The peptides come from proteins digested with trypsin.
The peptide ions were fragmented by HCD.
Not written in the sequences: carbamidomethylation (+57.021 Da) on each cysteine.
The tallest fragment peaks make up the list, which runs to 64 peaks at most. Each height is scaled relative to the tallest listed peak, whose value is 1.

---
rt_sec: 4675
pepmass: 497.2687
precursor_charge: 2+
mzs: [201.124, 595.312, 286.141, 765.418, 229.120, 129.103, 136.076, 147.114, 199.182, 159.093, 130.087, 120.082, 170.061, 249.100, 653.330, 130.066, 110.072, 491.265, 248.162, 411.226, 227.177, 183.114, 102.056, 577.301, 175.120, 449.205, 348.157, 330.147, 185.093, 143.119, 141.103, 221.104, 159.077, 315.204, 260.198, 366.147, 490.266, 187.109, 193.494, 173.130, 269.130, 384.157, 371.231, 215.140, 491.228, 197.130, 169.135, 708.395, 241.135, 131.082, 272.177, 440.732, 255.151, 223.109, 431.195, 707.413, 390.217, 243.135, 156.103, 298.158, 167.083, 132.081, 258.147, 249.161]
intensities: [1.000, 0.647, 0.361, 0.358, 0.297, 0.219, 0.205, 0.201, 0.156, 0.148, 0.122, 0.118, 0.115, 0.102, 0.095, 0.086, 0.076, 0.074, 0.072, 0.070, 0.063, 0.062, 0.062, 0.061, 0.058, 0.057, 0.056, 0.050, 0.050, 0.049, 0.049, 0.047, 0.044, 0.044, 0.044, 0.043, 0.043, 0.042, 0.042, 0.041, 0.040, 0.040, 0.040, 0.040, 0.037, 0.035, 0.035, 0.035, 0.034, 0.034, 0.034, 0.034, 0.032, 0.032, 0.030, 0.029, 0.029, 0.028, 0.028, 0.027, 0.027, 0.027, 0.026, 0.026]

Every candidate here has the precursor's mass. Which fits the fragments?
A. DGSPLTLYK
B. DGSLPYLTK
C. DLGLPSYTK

The answer is DLGLPSYTK, option C. b and y ion matches: 1 for A, 2 for B and 9 for C.

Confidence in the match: confident, 99%
Matched peaks: y1-H2O (129.103) | y1-NH3 (130.087) | immonium Y (136.076) | y1 (147.114) | internal-PS-H2O (167.083) | internal-PS (185.093) | a2 (201.124) | b2 (229.120) | y2 (248.162) | a3 (258.147) | b3 (286.141) | y5(2+) (298.158) | internal-PSY-H2O (330.147) | internal-PSY (348.157) | y3 (411.226) | internal-PSYT (449.205) | y5-H2O (577.301) | y5 (595.312) | y6 (708.395) | y7 (765.418)